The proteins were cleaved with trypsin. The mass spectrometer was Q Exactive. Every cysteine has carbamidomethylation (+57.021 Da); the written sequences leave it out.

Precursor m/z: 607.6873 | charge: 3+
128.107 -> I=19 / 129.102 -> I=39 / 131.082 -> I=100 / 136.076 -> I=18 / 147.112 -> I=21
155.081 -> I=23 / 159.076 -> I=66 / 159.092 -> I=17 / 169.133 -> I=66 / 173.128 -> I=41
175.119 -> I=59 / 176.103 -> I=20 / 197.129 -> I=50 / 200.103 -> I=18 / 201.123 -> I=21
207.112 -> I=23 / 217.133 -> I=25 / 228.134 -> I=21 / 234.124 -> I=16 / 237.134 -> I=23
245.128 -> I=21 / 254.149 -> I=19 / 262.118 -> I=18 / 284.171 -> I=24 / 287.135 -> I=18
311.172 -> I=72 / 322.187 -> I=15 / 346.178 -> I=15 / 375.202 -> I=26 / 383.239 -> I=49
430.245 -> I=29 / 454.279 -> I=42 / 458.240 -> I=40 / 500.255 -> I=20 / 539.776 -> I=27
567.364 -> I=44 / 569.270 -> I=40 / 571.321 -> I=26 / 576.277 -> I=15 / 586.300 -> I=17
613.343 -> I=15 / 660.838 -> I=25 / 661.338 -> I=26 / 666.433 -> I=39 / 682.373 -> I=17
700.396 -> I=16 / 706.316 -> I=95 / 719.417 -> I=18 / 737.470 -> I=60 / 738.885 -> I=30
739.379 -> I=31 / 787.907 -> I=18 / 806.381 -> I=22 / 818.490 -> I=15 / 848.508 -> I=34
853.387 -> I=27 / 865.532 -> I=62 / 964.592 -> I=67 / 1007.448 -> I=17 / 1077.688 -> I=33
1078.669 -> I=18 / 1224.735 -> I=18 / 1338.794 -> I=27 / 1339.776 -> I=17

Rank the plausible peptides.
- SAQPVNFLVQAVLAHVK 0.99

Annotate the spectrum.
y1-H2O 129.102; a2 131.082; y1 147.112; b2 159.076; b3 287.135; int. PVN 311.172; int. LAH 322.187; int. NFL 375.202; y3 383.239; y4 454.279; int. PVNF 458.240; y5 567.364; y6 666.433; y7 737.470; y8-NH3 848.508; y8 865.532; y9 964.592; y10 1077.688; y11 1224.735; y12 1338.794

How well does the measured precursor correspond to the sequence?
The deviation from the calculated m/z of 607.6842 is +5.1 ppm.

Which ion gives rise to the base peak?
What appears at m/z 131.082 is a2, namely the first 2 residues (SA), charge 1+, minus CO.

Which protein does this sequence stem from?
Uncharacterized protein (DPMN_149128, A0A9D4J4F7), residues 572 to 588.

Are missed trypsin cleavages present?
The peptide contains none.